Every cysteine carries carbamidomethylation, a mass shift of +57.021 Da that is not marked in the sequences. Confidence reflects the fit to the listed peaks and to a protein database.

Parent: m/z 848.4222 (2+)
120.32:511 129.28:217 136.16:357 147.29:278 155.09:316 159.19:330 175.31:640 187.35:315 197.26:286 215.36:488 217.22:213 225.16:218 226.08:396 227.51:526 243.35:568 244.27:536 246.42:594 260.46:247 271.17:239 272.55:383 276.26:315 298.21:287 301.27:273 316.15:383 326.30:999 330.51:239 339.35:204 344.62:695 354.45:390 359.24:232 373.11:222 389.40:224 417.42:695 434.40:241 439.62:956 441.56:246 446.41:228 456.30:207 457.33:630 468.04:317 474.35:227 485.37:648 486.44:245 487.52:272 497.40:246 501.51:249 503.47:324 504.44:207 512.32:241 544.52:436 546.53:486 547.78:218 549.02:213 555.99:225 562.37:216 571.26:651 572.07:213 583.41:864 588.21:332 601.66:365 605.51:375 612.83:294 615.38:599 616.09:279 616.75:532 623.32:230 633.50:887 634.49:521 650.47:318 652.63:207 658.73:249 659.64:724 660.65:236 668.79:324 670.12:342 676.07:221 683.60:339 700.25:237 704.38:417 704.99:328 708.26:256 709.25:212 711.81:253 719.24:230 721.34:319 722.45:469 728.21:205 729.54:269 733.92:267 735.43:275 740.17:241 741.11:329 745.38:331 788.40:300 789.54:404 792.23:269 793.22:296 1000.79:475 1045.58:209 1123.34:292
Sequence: ELENFFQELEK[Carbamyl]AR (prob. 90%)
Modified residues: carbamylation on K11; Calculated mass: 1694.8264 Da; Intensity explained: 17%; Bond coverage: 8 of 12; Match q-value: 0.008; Organism: Mus musculus; Order not shown by the fragments: E1-L2, E3-N4, F6-E8
Assignments: 120.32 is imm F, 175.31 is y1, 215.36 is a2, 243.35 is b2, 246.42 is y2, 417.42 is y3, 486.44 is b4, 546.53 is y4, 633.50 is b5, 659.64 is y5, 660.65 is y5 isotope

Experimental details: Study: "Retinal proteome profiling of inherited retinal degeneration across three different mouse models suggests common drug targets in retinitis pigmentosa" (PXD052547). The sample derives from Mus musculus. The sample: material: retina; genotype: RhoP23H/WT heterozygous; health: retinitis pigmentosa model (autosomal dominant). Proteins were subjected to digestion with trypsin. Mass spectrometer Orbitrap Fusion Lumos, fragmentation HCD. Fragment tolerance: 0.5 m/z.